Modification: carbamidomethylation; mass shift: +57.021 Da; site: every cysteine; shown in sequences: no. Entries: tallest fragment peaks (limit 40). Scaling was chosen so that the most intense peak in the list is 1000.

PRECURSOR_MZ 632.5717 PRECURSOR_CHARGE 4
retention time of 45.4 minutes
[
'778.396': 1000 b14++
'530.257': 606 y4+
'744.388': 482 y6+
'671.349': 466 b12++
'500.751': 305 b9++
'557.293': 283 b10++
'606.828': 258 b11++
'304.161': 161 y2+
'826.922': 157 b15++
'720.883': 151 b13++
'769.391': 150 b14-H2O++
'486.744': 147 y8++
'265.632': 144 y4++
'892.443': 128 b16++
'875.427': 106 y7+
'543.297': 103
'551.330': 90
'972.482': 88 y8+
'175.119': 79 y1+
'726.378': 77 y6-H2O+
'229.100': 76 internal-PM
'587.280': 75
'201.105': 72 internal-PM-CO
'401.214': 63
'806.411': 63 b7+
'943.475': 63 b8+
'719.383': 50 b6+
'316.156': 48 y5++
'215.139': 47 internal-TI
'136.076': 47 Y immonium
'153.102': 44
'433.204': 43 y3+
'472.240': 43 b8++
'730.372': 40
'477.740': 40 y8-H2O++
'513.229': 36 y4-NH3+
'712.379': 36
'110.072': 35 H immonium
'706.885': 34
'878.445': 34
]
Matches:
1) RQYGTISHGIVEVDPMLTPEER (confident, 99%)
Molecular formula: C109H175N31O36S
Monoisotopic mass: 2526.2537 Da
Error: +1.6 ppm
Cleavages seen: 16 of 21
Order not fixed by the main ion series: R1-I6

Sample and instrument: Organism: Homo sapiens. The digest was prepared with trypsin. Spectra were acquired by HCD fragmentation.